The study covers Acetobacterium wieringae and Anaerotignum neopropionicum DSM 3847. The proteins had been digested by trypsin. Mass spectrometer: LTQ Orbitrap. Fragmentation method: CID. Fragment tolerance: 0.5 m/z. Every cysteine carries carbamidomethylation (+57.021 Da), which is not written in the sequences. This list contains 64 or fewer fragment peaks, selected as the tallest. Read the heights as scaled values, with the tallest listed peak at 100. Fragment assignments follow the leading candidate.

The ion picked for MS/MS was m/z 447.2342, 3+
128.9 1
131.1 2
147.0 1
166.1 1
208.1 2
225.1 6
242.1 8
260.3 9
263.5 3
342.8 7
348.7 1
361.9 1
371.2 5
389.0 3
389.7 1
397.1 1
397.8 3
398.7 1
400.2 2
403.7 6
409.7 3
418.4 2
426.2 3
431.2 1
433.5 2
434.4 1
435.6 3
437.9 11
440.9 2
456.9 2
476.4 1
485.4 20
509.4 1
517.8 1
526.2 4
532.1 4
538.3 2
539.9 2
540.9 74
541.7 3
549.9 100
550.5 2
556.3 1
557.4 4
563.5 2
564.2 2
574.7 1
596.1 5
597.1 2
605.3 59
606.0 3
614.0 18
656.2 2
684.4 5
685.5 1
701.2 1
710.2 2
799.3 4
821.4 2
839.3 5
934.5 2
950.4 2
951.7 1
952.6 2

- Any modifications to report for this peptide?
  No, there is none to report.

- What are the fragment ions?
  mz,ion
260.3,y2
526.2,y4
684.4,y6
342.8,y6++
799.3,y7
485.4,y9++
549.9,y10++
614.0,y11++
242.1,b2
656.2,b6
540.9,b10++
225.1,b2-NH3
685.5,y6 isotope

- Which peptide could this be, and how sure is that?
    IQEGLDSAHEIK (confident)

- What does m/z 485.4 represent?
  The peak at m/z 485.4 is assigned to y9++, which represents the last 9 residues (GLDSAHEIK), charge 2+.

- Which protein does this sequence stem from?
  Putative ABC transporter ATP-binding protein (CLNEO_23830, A0A136WCH8, Anaerotignum neopropionicum), residues 205 to 216.

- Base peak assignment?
  m/z 549.9 is due to y10++, that is, the last 10 residues (EGLDSAHEIK), charge 2+.